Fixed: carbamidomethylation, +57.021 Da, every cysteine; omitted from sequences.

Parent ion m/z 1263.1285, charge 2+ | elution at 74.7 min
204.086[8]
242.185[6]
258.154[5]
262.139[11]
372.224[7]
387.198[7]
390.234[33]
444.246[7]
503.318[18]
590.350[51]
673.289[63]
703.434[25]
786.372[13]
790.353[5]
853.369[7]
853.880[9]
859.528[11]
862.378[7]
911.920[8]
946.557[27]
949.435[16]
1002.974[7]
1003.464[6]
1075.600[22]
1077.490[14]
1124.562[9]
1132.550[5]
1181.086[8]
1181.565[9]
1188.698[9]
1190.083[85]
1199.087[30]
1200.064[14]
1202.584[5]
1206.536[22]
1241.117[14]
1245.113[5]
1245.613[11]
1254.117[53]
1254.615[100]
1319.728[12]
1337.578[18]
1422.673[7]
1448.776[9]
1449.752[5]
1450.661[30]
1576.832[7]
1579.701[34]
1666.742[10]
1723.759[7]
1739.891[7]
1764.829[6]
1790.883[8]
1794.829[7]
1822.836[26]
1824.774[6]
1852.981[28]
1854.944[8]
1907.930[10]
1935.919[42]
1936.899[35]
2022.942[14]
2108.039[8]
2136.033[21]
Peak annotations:
  262.139 y2
  390.234 y3
  503.318 y4
  590.350 y5
  703.434 y6
  859.528 y8
  946.557 y9
  1075.600 y10
  1188.698 y11
  1319.728 y12
  1448.776 y13
  1576.832 y14
  1739.891 y15
  1852.981 y16
  258.154 b2
  387.198 b3
  673.289 b6
  786.372 b7
  949.435 b8
  1077.490 b9
  1206.536 b10
  1337.578 b11
  1450.661 b12
  1579.701 b13
  790.353 b13++
  1666.742 b14
  1723.759 b15
  862.378 b15++
  1822.836 b16
  911.920 b16++
  1935.919 b17
  2022.942 b18
  2136.033 b19
  1132.550 b20++
  1190.083 b21++
  372.224 y3-H2O
  853.369 b15-H2O++
  853.880 b15-NH3++
  1002.974 b18-H2O++
  1003.464 b18-NH3++
  1181.086 b21-H2O++
  1181.565 b21-NH3++
  1422.673 a12
  1794.829 a16
  2108.039 a19
  1254.117 precursor-H2O++
  1254.615 precursor-NH3++
  242.185 internal LK
  444.246 internal SLKD
Top candidate: TREGNDLYQEMIESGVISLKDK
Match confidence: very strong, 99%
Other contenders: none close
PTMs: none; Calculated mass: 2524.2479 Da; Error: -2.2 ppm; Matched intensity: 85%; Source protein: ATP synthase subunit beta (A0A7M6UFJ1); Residues: 231-252

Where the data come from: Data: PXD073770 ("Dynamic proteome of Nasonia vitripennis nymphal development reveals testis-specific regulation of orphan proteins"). Species of origin: Nasonia vitripennis. The peptides come from proteins digested with trypsin. Spectra from Q Exactive HF.